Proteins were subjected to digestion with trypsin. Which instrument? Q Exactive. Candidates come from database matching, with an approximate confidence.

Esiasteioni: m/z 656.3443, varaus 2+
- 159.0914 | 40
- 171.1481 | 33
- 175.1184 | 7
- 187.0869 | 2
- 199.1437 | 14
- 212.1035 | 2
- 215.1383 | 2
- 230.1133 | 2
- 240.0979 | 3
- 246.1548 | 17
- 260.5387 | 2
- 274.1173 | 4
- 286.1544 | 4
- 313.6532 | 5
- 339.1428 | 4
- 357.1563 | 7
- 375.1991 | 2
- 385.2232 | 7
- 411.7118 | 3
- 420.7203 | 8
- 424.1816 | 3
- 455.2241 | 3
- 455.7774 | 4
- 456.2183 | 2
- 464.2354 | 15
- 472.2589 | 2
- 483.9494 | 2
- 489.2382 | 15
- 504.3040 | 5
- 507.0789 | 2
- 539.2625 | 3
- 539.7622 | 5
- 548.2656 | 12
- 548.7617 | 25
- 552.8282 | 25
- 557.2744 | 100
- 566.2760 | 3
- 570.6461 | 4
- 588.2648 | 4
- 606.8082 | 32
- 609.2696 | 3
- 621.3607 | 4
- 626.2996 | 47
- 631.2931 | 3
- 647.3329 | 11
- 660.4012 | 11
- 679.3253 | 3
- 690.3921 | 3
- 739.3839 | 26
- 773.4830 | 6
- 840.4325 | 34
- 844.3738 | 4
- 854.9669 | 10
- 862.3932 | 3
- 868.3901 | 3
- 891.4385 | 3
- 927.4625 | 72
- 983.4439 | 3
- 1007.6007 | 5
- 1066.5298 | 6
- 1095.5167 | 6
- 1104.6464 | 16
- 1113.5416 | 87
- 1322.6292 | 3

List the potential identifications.
  VVWSTLHNEAR, probability 99%

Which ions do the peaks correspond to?
  159.0914 immonium W
  171.1481 a2
  175.1184 y1
  199.1437 b2
  215.1383 int TL
  246.1548 y2
  274.1173 int WS
  286.1544 int VW
  313.6532 y5²⁺
  375.1991 y3
  385.2232 b3
  411.7118 y7-H2O²⁺
  420.7203 y7²⁺
  464.2354 y8²⁺
  472.2589 b4
  489.2382 y4
  548.2656 y9-H2O²⁺
  548.7617 y9-NH3²⁺
  557.2744 y9²⁺
  606.8082 y10²⁺
  609.2696 y5-NH3
  626.2996 y5
  647.3329 prec-H2O²⁺
  739.3839 y6
  840.4325 y7
  927.4625 y8
  1066.5298 b9
  1113.5416 y9

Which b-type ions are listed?
b2, b3, b4 and b9.